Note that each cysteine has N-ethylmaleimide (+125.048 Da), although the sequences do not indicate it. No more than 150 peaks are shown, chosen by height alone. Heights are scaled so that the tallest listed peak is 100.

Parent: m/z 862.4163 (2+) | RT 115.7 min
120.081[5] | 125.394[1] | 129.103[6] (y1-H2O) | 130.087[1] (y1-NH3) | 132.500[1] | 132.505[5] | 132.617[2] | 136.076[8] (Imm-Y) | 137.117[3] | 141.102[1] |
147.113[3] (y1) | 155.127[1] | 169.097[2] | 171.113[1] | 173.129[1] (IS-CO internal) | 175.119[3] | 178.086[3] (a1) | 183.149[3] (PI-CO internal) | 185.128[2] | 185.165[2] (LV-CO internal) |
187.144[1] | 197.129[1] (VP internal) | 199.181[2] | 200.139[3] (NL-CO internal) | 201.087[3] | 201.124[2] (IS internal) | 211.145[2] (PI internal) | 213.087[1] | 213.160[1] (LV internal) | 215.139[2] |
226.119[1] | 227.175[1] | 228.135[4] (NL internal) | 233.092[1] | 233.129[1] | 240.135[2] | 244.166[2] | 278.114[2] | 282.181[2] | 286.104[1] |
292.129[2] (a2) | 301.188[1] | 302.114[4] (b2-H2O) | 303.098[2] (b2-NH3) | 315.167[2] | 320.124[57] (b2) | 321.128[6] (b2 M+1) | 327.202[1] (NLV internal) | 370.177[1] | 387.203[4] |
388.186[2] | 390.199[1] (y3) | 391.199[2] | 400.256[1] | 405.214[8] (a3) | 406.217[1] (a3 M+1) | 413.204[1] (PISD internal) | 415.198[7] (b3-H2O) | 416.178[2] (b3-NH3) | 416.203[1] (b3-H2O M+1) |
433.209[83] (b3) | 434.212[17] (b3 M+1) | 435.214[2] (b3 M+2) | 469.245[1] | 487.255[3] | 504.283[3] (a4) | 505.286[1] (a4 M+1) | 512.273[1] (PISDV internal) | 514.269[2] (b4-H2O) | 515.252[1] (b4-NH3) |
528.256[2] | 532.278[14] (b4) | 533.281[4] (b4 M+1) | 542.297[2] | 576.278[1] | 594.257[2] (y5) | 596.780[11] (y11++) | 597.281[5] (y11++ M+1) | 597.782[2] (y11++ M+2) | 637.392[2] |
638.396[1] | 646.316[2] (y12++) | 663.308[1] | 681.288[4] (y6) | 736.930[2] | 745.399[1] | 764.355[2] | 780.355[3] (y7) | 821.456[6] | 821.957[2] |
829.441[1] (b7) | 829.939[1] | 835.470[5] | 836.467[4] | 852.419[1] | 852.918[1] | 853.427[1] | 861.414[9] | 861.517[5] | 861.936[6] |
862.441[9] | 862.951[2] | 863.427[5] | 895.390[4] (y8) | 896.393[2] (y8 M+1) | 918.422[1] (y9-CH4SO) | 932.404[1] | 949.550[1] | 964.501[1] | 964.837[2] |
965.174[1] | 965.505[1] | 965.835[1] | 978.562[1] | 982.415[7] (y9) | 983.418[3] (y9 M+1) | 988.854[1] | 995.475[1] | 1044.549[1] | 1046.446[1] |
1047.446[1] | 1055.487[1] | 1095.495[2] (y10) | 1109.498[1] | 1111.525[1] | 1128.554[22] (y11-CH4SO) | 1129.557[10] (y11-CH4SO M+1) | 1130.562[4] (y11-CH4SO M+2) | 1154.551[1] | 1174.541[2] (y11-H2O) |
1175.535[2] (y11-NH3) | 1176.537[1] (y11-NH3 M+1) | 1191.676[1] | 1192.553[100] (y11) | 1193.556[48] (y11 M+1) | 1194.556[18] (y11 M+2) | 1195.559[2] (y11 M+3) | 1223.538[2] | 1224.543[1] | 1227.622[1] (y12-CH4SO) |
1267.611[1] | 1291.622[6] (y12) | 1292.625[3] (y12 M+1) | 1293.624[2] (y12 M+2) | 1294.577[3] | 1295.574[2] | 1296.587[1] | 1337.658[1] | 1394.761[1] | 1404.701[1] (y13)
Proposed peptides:
  [+42.0106]-YNLVPISDVSGM[+15.9949]ENK (low)
Measured neutral mass: 1722.818 Da

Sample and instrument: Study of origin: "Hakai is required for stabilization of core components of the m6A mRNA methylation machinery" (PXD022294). Species sampled: Drosophila melanogaster. Experimental condition: strain: S2R+; material: cells; silac mix: Hakai knockdown (heavy) vs lacZ control knockdown (light), forward. Digestion protease: trypsin. Spectra from Q Exactive Plus, fragmentation method HCD.